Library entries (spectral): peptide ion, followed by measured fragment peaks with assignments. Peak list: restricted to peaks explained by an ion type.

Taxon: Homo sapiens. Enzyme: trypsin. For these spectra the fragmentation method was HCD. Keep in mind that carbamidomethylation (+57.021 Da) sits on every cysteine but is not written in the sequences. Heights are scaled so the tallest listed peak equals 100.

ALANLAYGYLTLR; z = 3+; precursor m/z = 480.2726
- 136.075/100 (immonium Y)
- 157.133/24 (a2+)
- 175.118/15 (y1+)
- 185.128/18 (b2+)
- 186.086/14 (internal AN)
- 187.143/3 (internal LT-CO)
- 193.096/12 (internal YG-CO)
- 215.138/2 (internal LT)
- 221.091/3 (internal YG)
- 228.133/4 (internal NL)
- 271.176/3 (y2-NH3+)
- 288.200/11 (y2+)
- 299.170/22 (internal LAN)
- 353.179/6 (b4-NH3+)
- 370.207/14 (b4+)
- 372.222/4 (y3-NH3+)
- 389.249/56 (y3+)
- 455.294/4 (a5+)
- 466.264/4 (b5-NH3+)
- 483.292/22 (b5+)
- 502.333/71 (y4+)
- 537.300/9 (b6-NH3+)
- 554.323/3 (b6+)
- 665.392/25 (y5+)
- 704.403/4 (y6-H2O+)
- 722.418/66 (y6+)
- 774.413/3 (b8+)
- 885.481/48 (y7+)
- 956.512/13 (y8+)
Match confidence: 99%

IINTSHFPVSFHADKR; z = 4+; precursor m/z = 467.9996
- 110.072/81 (immonium H)
- 120.081/61 (immonium F)
- 169.134/12 (internal PV-CO)
- 175.119/41 (y1+)
- 188.103/10 (internal NT-CO)
- 197.128/9 (internal PV)
- 199.180/88 (a2+)
- 216.097/14 (internal NT)
- 225.098/20 (internal SH)
- 227.175/18 (b2+)
- 228.133/8 (internal IN)
- 257.140/12 (internal HF-CO)
- 285.134/19 (internal HF)
- 303.214/100 (y2+)
- 313.672/21 (y5++)
- 326.145/9 (internal TSH)
- 372.165/13 (internal SHF)
- 387.204/9 (y6++)
- 418.238/8 (y3+)
- 430.723/10 (y7++)
- 440.188/6 (internal NTSH)
- 447.570/11 (y11+++)
- 476.575/6 (y12+++)
- 476.909/8 (y12+++ 13C)
- 480.254/8 (y8++)
- 489.279/24 (y4+)
- 510.256/5 (y13+++)
- 510.594/6 (y13+++ 13C)
- 528.783/28 (y9++)
- 548.271/18 (y14+++)
- 585.968/7 (y15+++)
- 602.317/21 (y10++)
- 626.337/21 (y5+)
- 714.353/6 (y12++)
- 764.876/6 (y13++)
- 773.410/9 (y6+)
- 860.438/22 (y7+)
- 959.495/6 (y8+)
- 1056.552/33 (y9+)
Match confidence: 99%

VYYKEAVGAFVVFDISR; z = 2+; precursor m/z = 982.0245
- 120.082/2 (immonium F)
- 136.077/19 (immonium Y)
- 235.145/16 (a2+)
- 262.156/4 (y2+)
- 263.140/20 (b2+)
- 292.167/16 (internal YK)
- 329.183/4 (internal KEA)
- 375.237/18 (y3+)
- 428.255/4 (internal KEAV)
- 492.246/4 (internal YKEA)
- 637.328/4 (y5+)
- 665.329/13 (b5-H2O+)
- 683.346/14 (b5+)
- 736.395/15 (y6+)
- 754.382/17 (b6+)
- 835.464/5 (y7+)
- 853.453/6 (b7+)
- 1053.579/13 (y9+)
- 1110.601/100 (y10+)
- 1209.662/36 (y11+)
- 1280.697/33 (y12+)
- 1409.734/32 (y13+)
- 1537.843/4 (y14+)
Match confidence: 99%